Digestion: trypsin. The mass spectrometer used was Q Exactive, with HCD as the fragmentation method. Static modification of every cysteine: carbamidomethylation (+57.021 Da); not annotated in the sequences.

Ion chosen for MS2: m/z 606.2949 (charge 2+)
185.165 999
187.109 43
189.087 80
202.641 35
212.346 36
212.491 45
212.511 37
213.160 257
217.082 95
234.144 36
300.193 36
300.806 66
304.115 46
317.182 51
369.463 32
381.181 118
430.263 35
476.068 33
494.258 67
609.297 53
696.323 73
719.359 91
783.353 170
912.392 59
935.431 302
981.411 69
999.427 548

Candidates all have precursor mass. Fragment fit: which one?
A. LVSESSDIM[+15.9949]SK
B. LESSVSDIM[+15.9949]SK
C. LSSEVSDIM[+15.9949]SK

Answer: A, LVSESSDIM[+15.9949]SK. b and y ions that find a matching peak: 10 for A, 5 for B and 5 for C.

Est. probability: 99%
Annotated peaks:
185.165	a2
187.109	VS internal
189.087	SE-CO internal
213.160	b2
217.082	SE internal
234.144	y2
300.193	b3
304.115	SES internal
317.182	y3-CH4SO
381.181	y3
430.263	y4-CH4SO
494.258	y4
609.297	y5
696.323	y6
719.359	y7-CH4SO
783.353	y7
912.392	y8
935.431	y9-CH4SO
981.411	y9-H2O
999.427	y9